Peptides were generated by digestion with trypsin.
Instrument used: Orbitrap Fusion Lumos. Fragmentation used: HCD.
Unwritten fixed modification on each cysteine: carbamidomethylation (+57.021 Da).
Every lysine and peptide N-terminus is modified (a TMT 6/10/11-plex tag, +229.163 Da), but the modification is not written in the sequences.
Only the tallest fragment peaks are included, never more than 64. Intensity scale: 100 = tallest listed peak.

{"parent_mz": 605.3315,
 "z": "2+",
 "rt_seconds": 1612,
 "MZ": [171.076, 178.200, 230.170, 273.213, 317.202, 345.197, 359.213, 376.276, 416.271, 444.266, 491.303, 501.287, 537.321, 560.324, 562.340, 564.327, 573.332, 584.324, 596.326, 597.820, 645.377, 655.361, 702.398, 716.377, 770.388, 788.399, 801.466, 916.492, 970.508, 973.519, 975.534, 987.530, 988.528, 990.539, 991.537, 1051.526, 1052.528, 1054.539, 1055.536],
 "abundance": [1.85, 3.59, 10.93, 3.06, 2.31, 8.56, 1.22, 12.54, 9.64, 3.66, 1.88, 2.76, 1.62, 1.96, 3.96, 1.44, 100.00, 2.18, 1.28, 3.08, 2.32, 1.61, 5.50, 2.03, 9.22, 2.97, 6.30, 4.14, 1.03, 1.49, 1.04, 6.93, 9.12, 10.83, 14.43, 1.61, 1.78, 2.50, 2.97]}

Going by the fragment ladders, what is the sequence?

The precursor ion at m/z 605.3315 carries charge 2+, so its neutral mass is 1208.648 Da.

y series (read from the C-terminus; start 19.018, water plus a proton):
y1 376.276: +357.258 = K(+229.16)
y2 491.303: +115.027 = D
y3 562.340: +71.037 = A
Beyond the last y ion, up to the whole peptide (MH+): 647.32 = a stretch of undetermined residues

b series, reading in from the N-terminus, initial value a proton (1.007):
b1 345.197: +344.190 = D with the terminal +229.16
b2 444.266: +99.069 = V
b3 501.287: +57.021 = G

b 501.287 plus y 562.340 differs from the neutral mass plus two protons by 147.04 = M(+15.99)

DVGM[Oxidation]ADK, calculated mass 1208.648 Da, is the peptide that was matched.

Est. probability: 99%
Interpreted peaks: cleaved tag 230.170; a1 317.202; b1 345.197; y1 376.276; a2 416.271; b2 444.266; y2 491.303; b3 501.287; y3 562.340; p-CH4SO++ 573.332; b4-CH4SO 584.324; p-H2O++ 596.326; y4-CH4SO 645.377; b5-CH4SO 655.361; y5-CH4SO 702.398; b6-CH4SO 770.388; y6-CH4SO 801.466